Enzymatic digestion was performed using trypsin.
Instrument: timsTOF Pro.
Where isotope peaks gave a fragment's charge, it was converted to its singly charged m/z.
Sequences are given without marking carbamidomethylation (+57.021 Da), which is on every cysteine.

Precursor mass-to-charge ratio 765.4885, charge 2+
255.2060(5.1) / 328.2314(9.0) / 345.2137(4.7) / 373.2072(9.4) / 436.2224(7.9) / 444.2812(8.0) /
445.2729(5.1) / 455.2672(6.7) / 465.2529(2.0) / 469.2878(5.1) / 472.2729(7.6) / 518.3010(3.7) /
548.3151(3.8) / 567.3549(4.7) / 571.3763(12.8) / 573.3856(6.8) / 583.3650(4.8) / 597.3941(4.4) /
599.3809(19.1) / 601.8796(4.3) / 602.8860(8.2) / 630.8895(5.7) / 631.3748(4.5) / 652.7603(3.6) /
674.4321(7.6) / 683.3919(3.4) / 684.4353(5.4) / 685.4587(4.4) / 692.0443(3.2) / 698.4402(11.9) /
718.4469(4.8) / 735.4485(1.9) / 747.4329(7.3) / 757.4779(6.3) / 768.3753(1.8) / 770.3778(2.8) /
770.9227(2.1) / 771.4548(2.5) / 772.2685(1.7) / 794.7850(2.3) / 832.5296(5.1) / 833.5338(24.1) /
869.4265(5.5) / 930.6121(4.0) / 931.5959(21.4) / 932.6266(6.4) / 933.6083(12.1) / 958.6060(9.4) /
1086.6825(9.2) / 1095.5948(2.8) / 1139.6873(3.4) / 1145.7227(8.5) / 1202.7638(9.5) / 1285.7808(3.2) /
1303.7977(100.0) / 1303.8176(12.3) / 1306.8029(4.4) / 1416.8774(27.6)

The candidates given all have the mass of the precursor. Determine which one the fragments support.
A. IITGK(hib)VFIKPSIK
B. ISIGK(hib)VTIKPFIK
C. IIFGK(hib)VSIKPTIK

A
Looking at matched b and y ions, we get 13 for A, 2 for B and 2 for C.

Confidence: high, 90%
Identified fragments: 444.2812 is y4; 685.4587 is y6; 832.5296 is y7; 931.5959 is y8; 1145.7227 is y9; 1202.7638 is y10; 601.8796 is y10^2; 1303.7977 is y11; 1416.8774 is y12; 599.3809 is b5; 698.4402 is b6; 958.6060 is b8; 1086.6825 is b9; 1285.7808 is y11-H2O; 583.3650 is b10-H2O^2; 373.2072 is int(TGK(hib)); 472.2729 is int(TGK(hib)V)